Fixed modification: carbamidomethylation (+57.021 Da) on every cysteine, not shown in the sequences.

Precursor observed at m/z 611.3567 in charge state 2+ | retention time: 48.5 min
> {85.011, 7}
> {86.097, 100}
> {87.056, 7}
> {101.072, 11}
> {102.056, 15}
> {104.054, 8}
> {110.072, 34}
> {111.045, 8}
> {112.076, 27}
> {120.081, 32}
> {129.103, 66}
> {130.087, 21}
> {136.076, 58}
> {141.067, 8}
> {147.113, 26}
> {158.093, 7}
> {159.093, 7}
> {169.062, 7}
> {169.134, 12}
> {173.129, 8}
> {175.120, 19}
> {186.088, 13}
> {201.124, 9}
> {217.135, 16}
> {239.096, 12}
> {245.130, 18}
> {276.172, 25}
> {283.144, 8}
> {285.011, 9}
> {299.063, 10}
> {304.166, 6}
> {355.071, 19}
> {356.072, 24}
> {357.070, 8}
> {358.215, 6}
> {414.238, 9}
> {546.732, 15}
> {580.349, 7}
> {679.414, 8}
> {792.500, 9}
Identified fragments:
| m/z | ion |
|---|---|
| 147.113 | y1 |
| 580.349 | y5 |
| 679.414 | y6 |
| 792.500 | y7 |
| 186.088 | b2 |
| 283.144 | b3 |
| 129.103 | y1-H2O |
| 130.087 | y1-NH3 |
| 169.062 | b2-NH3 |
| 158.093 | a2 |
| 358.215 | int PFI |
| 86.097 | imm(L/I) |
| 87.056 | imm(N) |
| 120.081 | imm(F) |
Sequences that fit: {"ANPFIVGTFKK": "99%"}
Mods: none
Theoretical neutral mass: 1220.6917 Da
Intensity explained: 44%
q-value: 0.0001
Organism: Kuenenia stuttgartiensis
Observed mass: 1220.699 Da
Residues the ladder does not order: A1-N2, G7-K10

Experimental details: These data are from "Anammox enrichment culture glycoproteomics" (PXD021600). The study's record names Candidatus Kuenenia stuttgartensis and Candidatus Brocadia sapporoensis. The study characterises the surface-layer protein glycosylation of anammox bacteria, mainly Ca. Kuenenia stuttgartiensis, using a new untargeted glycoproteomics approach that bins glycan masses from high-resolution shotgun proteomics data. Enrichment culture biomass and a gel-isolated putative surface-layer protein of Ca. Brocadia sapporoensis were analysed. Conditions of this sample: material: enrichment culture biomass. The protease used was trypsin. For these measurements the instrument was Q Exactive and fragmentation was done by HCD.